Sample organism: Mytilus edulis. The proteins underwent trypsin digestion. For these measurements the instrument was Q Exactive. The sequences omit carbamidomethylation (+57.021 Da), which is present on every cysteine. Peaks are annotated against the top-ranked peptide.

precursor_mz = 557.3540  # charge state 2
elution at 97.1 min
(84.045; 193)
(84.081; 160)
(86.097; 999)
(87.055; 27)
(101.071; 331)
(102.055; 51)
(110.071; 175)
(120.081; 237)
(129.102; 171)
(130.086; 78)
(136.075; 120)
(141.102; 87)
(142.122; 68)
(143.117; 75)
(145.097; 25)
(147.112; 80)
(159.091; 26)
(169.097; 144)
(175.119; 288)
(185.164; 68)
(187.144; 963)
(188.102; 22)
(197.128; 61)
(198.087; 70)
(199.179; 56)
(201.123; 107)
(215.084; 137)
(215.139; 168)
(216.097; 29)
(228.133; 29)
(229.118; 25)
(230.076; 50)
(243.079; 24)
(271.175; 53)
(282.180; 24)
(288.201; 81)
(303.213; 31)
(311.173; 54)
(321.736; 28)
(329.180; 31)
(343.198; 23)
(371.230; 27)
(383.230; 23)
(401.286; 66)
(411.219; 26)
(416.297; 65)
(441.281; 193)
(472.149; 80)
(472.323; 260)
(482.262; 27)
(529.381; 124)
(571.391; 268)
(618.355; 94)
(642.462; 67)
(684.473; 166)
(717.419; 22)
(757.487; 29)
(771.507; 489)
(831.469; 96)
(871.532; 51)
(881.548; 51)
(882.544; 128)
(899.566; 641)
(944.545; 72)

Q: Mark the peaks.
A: 175.119 (y1), 288.201 (y2), 401.286 (y3), 472.323 (y4), 571.391 (y5), 684.473 (y6), 771.507 (y7), 899.566 (y8), 215.139 (b2), 343.198 (b3), 271.175 (y2-NH3), 881.548 (y8-H2O), 882.544 (y8-NH3), 441.281 (y8-H2O^2+), 197.128 (b2-H2O), 187.144 (a2), 188.102 (int QS-CO), 198.087 (int QS-H2O), 201.123 (int SL), 216.097 (int QS), 311.173 (int IQS-H2O), 329.180 (int IQS), 371.230 (int SLVA), 84.045 (immonium Q-NH3), 86.097 (immonium L/I), 101.071 (immonium Q)

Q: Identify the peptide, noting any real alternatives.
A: TIQSLVAIIR (0.99)

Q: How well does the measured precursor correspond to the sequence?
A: Calculated m/z: 557.3531; error: +1.5 ppm.

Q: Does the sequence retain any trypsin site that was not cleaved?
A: None were missed.

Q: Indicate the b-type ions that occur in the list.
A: b2 and b3.